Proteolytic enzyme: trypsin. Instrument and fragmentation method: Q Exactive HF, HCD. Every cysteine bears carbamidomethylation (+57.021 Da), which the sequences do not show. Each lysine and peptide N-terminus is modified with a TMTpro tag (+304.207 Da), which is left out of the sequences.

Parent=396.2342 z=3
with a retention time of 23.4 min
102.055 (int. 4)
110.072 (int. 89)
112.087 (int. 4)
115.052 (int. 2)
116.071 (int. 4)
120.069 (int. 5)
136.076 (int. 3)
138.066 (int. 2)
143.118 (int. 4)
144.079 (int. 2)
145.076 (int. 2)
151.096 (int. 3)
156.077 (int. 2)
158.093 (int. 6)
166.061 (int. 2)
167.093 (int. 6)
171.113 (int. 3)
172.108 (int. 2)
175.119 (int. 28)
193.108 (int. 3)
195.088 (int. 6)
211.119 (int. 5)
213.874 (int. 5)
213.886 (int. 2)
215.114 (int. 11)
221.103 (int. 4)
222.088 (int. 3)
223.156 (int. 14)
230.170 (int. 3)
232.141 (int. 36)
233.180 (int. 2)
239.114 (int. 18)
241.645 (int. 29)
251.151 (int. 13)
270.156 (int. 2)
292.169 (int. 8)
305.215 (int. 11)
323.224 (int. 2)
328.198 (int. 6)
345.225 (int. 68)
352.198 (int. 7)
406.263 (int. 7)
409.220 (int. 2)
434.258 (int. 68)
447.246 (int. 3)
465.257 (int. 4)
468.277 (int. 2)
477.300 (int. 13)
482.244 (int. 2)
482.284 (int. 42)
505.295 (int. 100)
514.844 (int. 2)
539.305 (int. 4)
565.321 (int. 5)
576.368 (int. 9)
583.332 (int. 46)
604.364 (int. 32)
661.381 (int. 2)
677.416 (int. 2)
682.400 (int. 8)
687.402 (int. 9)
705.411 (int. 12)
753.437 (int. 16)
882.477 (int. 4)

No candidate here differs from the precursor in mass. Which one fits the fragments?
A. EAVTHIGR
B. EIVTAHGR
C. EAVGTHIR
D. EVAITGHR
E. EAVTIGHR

A, i.e. EAVTHIGR. Matched b and y ion counts: 13 for A, 4 for B, 9 for C, 6 for D and 11 for E.

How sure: secure
Peaks accounted for: [(175.119, "y1"), (232.141, "y2"), (345.225, "y3"), (482.284, "y4"), (241.645, "y4^2"), (583.332, "y5"), (292.169, "y5^2"), (682.400, "y6"), (753.437, "y7"), (434.258, "b1"), (505.295, "b2"), (604.364, "b3"), (705.411, "b4"), (158.093, "y1-NH3"), (215.114, "y2-NH3"), (328.198, "y3-NH3"), (465.257, "y4-NH3"), (565.321, "y5-H2O"), (687.402, "b4-H2O"), (406.263, "a1"), (477.300, "a2"), (576.368, "a3"), (677.416, "a4"), (143.118, "AV-CO internal"), (171.113, "AV internal"), (211.119, "TH-CO internal"), (221.103, "TH-H2O internal"), (223.156, "HI-CO internal"), (239.114, "TH internal"), (251.151, "HI internal"), (352.198, "THI internal"), (409.220, "AVTH internal"), (102.055, "immonium E"), (110.072, "immonium H"), (112.087, "immonium R-NH3"), (305.215, "intact tag")]